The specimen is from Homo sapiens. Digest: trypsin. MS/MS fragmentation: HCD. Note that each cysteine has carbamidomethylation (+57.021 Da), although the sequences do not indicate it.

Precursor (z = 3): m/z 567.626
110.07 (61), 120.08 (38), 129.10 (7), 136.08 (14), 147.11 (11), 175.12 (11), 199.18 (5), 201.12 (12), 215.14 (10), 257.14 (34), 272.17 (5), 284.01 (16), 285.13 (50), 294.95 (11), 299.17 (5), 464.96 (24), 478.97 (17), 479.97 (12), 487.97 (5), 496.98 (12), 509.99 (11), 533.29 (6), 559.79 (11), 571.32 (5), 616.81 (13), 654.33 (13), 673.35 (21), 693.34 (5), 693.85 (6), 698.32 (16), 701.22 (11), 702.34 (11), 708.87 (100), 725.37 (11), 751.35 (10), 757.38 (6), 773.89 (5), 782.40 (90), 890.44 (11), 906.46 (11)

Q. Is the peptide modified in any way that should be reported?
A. None to report.

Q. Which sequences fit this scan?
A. HFAINAAFSANERPR
ID confidence: 0.99

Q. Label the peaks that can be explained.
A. 110.07 -> immonium H; 120.08 -> immonium F; 175.12 -> y1; 257.14 -> a2; 272.17 -> y2; 285.13 -> b2; 299.17 -> internal-AIN; 559.79 -> y10^2; 616.81 -> y11^2; 654.33 -> b6; 673.35 -> y12^2; 708.87 -> y13^2; 725.37 -> b7; 773.89 -> y14-NH3^2; 782.40 -> y14^2

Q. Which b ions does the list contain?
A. b2, b6 and b7.

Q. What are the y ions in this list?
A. y1, y2, y10, y11, y12, y13 and y14.

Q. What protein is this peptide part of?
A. MSL complex subunit 3 (MSL3, Q8N5Y2), residues 216 to 230.